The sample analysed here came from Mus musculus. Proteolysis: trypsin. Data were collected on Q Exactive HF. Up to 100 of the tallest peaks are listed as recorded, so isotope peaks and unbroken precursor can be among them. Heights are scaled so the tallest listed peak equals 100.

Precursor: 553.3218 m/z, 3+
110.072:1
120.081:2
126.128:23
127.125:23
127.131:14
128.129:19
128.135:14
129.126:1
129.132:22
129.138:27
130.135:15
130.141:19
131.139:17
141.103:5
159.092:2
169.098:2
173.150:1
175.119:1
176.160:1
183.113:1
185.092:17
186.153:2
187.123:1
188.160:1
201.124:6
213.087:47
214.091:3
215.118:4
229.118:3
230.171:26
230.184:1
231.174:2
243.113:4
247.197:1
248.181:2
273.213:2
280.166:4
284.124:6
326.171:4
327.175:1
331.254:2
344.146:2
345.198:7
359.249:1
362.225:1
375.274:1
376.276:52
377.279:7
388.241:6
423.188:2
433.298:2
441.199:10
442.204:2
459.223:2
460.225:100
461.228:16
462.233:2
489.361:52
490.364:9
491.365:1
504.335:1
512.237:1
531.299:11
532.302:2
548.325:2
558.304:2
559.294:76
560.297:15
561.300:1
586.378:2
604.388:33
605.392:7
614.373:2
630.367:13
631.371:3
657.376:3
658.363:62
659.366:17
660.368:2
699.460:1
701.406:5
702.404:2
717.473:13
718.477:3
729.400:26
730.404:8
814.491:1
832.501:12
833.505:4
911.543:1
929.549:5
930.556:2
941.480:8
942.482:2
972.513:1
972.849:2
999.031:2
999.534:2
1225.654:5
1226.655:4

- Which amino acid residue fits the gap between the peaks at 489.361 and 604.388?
  It works out to 115.027, which fits aspartate (D) (residue mass 115.027).

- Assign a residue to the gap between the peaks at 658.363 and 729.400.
  gap=71.037; residue=alanine (A); residue mass=71.037

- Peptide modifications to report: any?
  Reportable modification: yes; a TMT 6/10/11-plex tag on the N-terminus and a TMT 6/10/11-plex tag on K11.

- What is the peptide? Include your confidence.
  [TMT6plex]-DDVVAPDLDLK[TMT6plex]
ID confidence: 99%

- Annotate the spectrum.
  126.128	tag reporter
127.125	tag reporter
127.131	tag reporter
128.129	tag reporter
128.135	tag reporter
129.126	tag reporter
129.132	tag reporter
129.138	tag reporter
130.135	tag reporter
130.141	tag reporter
131.139	tag reporter
141.103	int(AP-CO)
169.098	int(AP)
185.092	int(PD-CO)
201.124	int(DL-CO)
213.087	int(PD)
214.091	int(PD) 13C
229.118	int(DL)
230.171	intact tag
231.174	intact tag 13C
284.124	int(APD)
326.171	int(PDL)
327.175	int(PDL) 13C
344.146	int(DLD)
345.198	b1
359.249	y1-NH3
376.276	y1
377.279	y1 13C
441.199	int(PDLD)
442.204	int(PDLD) 13C
460.225	b2
461.228	b2 13C
462.233	b2 13C2
489.361	y2
490.364	y2 13C
491.365	y2 13C2
531.299	a3
532.302	a3 13C
559.294	b3
560.297	b3 13C
561.300	b3 13C2
586.378	y3-H2O
604.388	y3
605.392	y3 13C
630.367	a4
631.371	a4 13C
657.376	y10++
658.363	b4
659.366	b4 13C
660.368	b4 13C2
699.460	y4-H2O
701.406	a5
702.404	a5 13C
717.473	y4
718.477	y4 13C
729.400	b5
730.404	b5 13C
814.491	y5-H2O
832.501	y5
833.505	y5 13C
911.543	y6-H2O
929.549	y6
930.556	y6 13C
941.480	b7
942.482	b7 13C

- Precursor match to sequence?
  Theoretical m/z 553.3186; mass error +5.8 ppm.

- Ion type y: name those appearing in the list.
  y1, y2, y3, y4, y5, y6 and y10.

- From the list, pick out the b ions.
  b1, b2, b3, b4, b5 and b7.